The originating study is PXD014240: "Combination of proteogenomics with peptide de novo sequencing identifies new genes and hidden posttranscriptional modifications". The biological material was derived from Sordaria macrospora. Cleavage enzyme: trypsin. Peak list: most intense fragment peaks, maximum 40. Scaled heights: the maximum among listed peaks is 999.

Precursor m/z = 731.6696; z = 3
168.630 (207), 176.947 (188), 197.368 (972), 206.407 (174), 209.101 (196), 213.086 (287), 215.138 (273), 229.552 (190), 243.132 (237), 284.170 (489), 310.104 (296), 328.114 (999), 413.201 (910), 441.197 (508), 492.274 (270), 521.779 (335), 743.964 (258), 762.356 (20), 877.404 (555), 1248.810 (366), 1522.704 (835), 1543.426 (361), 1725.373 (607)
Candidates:
- (-17.03)-QSEIETPDRYNEGQAHAHK (confidence 0.90)
PTMs: cyclisation to pyroglutamate on the N-terminus
Theoretical neutral mass: 2191.9883 Da
Matched intensity: 45%
Bond coverage: 5 of 18
Source protein: Uncharacterized protein (SMACR_05766, A0A8S8ZQQ4)
Position in protein: 50-68
Species: Sordaria macrospora
Fragment matches:
y2: 284.17
y4: 492.27
y13: 1522.70
b3: 328.11
b4: 441.20
b3-H2O: 310.10
a4: 413.20